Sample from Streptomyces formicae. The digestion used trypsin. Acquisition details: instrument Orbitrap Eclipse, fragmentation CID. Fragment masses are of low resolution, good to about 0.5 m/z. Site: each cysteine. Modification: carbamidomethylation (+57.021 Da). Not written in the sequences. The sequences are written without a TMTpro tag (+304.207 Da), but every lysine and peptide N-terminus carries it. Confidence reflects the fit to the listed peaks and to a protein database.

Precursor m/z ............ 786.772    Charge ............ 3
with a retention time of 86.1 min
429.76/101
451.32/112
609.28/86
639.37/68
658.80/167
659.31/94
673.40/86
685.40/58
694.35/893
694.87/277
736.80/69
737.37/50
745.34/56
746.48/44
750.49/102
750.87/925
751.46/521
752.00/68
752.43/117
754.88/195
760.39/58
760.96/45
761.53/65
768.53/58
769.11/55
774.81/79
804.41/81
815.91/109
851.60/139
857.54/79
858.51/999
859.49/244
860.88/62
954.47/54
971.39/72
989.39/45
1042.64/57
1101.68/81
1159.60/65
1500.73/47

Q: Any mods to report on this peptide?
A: Nope.

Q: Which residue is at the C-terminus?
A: Lysine, K.

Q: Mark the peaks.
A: 429.76 y4(2+), 451.32 y1, 609.28 b8(2+), 658.80 b9(2+), 694.35 b10(2+), 750.87 b11(2+), 761.53 y3, 815.91 y11(2+), 858.51 y4, 859.49 y4+i, 989.39 b6, 1042.64 y6, 1500.73 b11

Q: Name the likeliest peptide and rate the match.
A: GTHEPYEVVALPFYK
Confidence: confident
Could also be: none found

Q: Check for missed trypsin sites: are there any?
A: Missed cleavages: none.

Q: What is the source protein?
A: Aminomethyltransferase (gcvT, A0A291QGS8), residues 357 to 371.

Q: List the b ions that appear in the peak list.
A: b6, b8, b9, b10 and b11.

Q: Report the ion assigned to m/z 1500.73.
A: m/z 1500.73 is b11: the first 11 residues (GTHEPYEVVAL), charge 1+.